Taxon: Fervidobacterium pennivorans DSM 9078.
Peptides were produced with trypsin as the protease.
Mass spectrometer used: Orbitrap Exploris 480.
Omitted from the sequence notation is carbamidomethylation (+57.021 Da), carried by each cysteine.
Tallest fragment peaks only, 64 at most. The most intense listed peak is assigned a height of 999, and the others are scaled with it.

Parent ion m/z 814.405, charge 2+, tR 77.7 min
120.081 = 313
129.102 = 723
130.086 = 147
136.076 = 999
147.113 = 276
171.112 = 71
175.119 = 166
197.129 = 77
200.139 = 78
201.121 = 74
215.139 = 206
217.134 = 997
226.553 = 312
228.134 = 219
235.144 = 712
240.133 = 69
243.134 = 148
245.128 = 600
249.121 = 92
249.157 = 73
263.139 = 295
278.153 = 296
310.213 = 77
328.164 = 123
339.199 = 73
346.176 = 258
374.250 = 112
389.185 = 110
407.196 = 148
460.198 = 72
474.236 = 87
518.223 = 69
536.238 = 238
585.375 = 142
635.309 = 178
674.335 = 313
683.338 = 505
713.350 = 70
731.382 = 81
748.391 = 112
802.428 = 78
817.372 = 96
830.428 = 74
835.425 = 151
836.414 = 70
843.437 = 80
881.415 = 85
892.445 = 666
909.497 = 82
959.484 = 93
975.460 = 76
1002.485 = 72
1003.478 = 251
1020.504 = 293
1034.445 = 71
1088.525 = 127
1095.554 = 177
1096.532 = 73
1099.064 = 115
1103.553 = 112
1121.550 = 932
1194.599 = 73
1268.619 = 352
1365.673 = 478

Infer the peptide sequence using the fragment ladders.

The precursor ion at m/z 814.405 carries charge 2+, so its neutral mass is 1626.795 Da.

y series | from C-terminus | start H2O + H+ (19.018):
y1 147.113: +128.095 = K
y2 278.153: +131.040 = M
y3 407.196: +129.043 = E
y4 536.238: +129.042 = E
y5 635.309: +99.071 = V
y6 748.391: +113.082 = L/I
y7 835.425: +87.034 = S
y8 892.445: +57.020 = G
y9 1020.504: +128.059 = Q
y10 1121.550: +101.046 = T
y11 1268.619: +147.069 = F
y12 1365.673: +97.054 = P
Mass difference, last y ion to MH+: 262.13 = perhaps V + Y (order unknown)

Partial sequence: <gap 262.13>PFTQGSLVEEMK. I and L are not distinguished.

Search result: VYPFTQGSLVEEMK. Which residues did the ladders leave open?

The gap of 262.13 is VY, calculated 262.132.
Calculated mass 1626.796 Da; observed 1626.795 Da.

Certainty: high, 99%
Peak labels: 120.081 is imm. F | 129.102 is y1-H2O | 130.086 is y1-NH3 | 136.076 is imm. Y | 147.113 is y1 | 201.121 is internal SL | 235.144 is a2 | 245.128 is b2-H2O | 249.121 is internal FT | 263.139 is b2 | 278.153 is y2 | 328.164 is internal PFT-H2O | 346.176 is internal PFT | 389.185 is y3-H2O | 407.196 is y3 | 474.236 is internal PFTQ | 518.223 is y4-H2O | 536.238 is y4 | 635.309 is y5 | 674.335 is y12-H2O(2+) | 683.338 is y12(2+) | 748.391 is y6 | 835.425 is y7 | 892.445 is y8 | 1002.485 is y9-H2O | 1003.478 is y9-NH3 | 1020.504 is y9 | 1121.550 is y10 | 1268.619 is y11 | 1365.673 is y12